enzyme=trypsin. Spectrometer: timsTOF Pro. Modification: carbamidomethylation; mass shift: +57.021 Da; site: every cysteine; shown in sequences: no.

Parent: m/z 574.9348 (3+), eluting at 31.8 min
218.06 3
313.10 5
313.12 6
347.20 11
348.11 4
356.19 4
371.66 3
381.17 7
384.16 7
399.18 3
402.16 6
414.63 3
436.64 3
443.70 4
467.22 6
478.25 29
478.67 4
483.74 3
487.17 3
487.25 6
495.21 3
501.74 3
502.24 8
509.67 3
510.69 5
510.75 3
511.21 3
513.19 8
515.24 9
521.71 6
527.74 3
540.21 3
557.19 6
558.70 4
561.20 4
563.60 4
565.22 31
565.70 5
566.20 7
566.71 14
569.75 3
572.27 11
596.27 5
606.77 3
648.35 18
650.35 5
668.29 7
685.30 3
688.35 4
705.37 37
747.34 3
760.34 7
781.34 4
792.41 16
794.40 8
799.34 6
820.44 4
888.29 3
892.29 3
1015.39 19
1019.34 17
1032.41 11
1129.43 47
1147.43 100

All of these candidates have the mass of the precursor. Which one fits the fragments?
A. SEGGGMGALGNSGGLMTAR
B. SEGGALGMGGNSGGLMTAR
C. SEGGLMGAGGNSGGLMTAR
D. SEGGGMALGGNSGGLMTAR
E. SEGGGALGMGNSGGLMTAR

Answer: B, SEGGALGMGGNSGGLMTAR. Looking at matched b and y ions, we get 6 for A, 10 for B, 7 for C, 7 for D and 7 for E.

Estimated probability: 99%
Peak annotations:
* 313.12 = b4-18
* 347.20 = y3
* 384.16 = b5-18
* 402.16 = b5
* 478.25 = y4
* 487.25 = a6
* 501.74 = y11-18^2+
* 502.24 = y11-17^2+
* 510.75 = y11^2+
* 515.24 = b6
* 572.27 = b7
* 596.27 = y13-17^2+
* 648.35 = y6
* 685.30 = b8-18
* 688.35 = y7-17
* 705.37 = y7
* 760.34 = b9
* 792.41 = y8
* 799.34 = b10-18